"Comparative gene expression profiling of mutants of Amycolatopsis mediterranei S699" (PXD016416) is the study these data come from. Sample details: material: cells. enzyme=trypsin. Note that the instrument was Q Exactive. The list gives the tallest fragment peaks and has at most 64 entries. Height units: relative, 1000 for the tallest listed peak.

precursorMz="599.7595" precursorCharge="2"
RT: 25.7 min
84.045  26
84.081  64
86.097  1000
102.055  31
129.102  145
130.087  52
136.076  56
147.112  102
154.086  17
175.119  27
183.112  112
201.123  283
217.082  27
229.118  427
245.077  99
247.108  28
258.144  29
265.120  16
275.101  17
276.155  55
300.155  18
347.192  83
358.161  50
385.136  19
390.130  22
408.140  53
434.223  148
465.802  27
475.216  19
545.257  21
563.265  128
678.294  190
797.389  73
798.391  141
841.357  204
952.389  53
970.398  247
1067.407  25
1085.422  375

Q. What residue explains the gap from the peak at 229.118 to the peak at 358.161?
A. They sit 129.043 apart, and that matches glutamate (E) (residue mass 129.043).

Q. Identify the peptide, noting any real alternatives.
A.
  IDEYDESAEK (99%)

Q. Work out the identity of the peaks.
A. 84.045 immonium E-H2O, 84.081 immonium K-NH3, 86.097 immonium L/I, 102.055 immonium E, 129.102 y1-H2O, 130.087 y1-NH3, 136.076 immonium Y, 147.112 y1, 201.123 a2, 217.082 int ES, 229.118 b2, 245.077 int DE, 258.144 y2-H2O, 276.155 y2, 347.192 y3, 358.161 b3, 390.130 int DEY-H2O, 408.140 int DEY, 434.223 y4, 545.257 y5-H2O, 563.265 y5, 678.294 y6, 841.357 y7, 952.389 y8-H2O, 970.398 y8, 1067.407 y9-H2O, 1085.422 y9